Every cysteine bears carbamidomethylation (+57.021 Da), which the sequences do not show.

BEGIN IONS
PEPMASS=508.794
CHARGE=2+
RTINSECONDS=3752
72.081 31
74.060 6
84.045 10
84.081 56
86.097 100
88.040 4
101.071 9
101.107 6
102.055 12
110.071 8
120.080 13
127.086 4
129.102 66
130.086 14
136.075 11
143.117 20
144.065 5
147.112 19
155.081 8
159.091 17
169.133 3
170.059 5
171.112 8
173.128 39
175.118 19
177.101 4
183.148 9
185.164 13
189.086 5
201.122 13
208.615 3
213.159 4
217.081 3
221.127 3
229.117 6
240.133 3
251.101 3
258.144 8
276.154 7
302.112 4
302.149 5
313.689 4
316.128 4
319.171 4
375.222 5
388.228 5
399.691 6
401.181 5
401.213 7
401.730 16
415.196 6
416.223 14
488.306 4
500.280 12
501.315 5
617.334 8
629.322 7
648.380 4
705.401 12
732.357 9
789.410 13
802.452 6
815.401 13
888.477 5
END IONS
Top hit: KVWDIVEK - 65%; or KVWDLVEK - 30%
Observed mass: 1015.573 Da
What each peak is for the first candidate: V immonium 72.08; E-H2O immonium 84.05; K-NH3 immonium 84.08; L/I immonium 86.10; D immonium 88.04; a1 101.11; E immonium 102.06; y1-H2O 129.10; y1-NH3 130.09; y1 147.11; W immonium 159.09; y2-H2O 258.14; y2 276.15; y3 375.22; int(VWD) 401.18; int(WDI) 415.20; y4 488.31; prec-NH3++ 500.28; y6 789.41; y7 888.48

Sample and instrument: Material from Sparus aurata was analysed. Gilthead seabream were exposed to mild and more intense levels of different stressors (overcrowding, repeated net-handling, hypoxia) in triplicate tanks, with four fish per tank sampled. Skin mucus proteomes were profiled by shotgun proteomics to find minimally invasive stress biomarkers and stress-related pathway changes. Experimental condition: material: skin mucus; treatment: hypoxia. Enzymatic digestion was performed using trypsin. Mass spectrometer used: Q Exactive.